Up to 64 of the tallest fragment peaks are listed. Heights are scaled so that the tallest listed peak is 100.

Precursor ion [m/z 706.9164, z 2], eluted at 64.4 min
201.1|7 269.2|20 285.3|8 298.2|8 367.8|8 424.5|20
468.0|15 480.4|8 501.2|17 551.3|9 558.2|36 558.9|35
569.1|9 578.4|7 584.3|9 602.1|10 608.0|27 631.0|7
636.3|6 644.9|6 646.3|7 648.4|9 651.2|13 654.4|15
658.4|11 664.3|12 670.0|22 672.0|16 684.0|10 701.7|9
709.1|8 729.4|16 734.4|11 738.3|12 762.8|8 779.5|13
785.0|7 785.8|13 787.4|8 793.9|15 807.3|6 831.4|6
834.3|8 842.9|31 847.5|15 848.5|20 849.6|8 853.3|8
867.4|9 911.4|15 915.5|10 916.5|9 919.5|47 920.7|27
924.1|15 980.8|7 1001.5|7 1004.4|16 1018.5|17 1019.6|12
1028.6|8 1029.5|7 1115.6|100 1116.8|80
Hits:
- ALLPVANRPVLSY (0.99)
Molecular formula: C66H109N17O17 | Monoisotopic mass: 1411.8187 Da | Error: -0.3 ppm | Explained intensity: 43% | Bond coverage: 7 of 12 | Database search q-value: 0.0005 | Neutral mass: 1411.818 Da | Termini: one end was not made by the enzyme | Order not fixed by the main ion series: A1-L3, P9-L11, S12-Y13
Matched peaks: 269.2: y2; 298.2: b3; 367.8: y6^2+; 558.2: y10^2+; 578.4: y5; 734.4: y6; 831.4: y7-NH3; 848.5: y7; 849.6: y7 iso1; 915.5: b9-NH3; 919.5: y8; 920.7: y8 iso1; 1001.5: y9-NH3; 1018.5: y9; 1019.6: y9 iso1; 1115.6: y10; 1116.8: y10 iso1

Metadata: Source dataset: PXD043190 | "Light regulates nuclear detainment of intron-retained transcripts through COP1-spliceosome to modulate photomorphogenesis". Sample origin: Arabidopsis thaliana. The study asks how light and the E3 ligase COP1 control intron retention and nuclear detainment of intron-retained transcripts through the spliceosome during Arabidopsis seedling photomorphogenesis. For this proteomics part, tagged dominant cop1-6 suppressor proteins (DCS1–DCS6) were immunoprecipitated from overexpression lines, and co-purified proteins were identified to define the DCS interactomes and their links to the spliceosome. Sample conditions: genotype: DCS5 overexpression (YFP tag); treatment: immunoprecipitation bait DCS5 (YFP tag). enzyme=trypsin. Instrument and fragmentation method: Orbitrap Fusion, HCD. Fragment masses are of low resolution, good to about 0.5 m/z.